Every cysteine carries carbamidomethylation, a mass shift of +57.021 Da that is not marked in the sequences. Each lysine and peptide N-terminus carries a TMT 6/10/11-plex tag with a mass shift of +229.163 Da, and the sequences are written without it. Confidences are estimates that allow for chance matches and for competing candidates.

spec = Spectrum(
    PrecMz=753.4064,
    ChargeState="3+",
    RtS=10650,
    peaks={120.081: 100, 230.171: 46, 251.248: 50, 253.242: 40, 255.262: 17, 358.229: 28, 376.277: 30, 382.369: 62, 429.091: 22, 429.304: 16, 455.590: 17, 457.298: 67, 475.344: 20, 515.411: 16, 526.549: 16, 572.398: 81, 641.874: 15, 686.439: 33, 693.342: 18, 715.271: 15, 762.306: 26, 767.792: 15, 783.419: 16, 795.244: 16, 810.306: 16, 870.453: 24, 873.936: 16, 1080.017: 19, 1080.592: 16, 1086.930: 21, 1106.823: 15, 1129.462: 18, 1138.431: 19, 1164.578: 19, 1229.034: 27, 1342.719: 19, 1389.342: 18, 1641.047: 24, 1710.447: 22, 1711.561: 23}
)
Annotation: 120.081 F immonium | 230.171 intact tag | 358.229 b1 | 376.277 y1 | 429.304 a2 | 457.298 b2 | 475.344 y2 | 572.398 y3 | 686.439 y4 | 783.419 b5 | 870.453 b6 | 1164.578 b8
Match: QVPNDSFFNFFNPVK
Match confidence: confident
Modifications: only the fixed ones
Bonds covered: 9 of 14
Order not fixed by the main ion series: P3-D5, N9-F11

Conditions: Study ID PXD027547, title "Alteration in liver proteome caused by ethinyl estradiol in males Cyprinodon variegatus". This sample is of Cyprinodon variegatus origin. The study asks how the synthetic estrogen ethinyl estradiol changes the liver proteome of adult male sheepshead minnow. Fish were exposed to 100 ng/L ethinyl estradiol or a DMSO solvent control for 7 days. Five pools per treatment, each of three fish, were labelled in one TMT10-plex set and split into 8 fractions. The sample: run type: fraction series; material: liver; sex: male; TMT mix: 5 ethinyl estradiol 100 ng/L pools and 5 solvent control (DMSO) pools; time: 7 days exposure. Protease for the digest: trypsin. Acquired on LTQ Orbitrap Elite.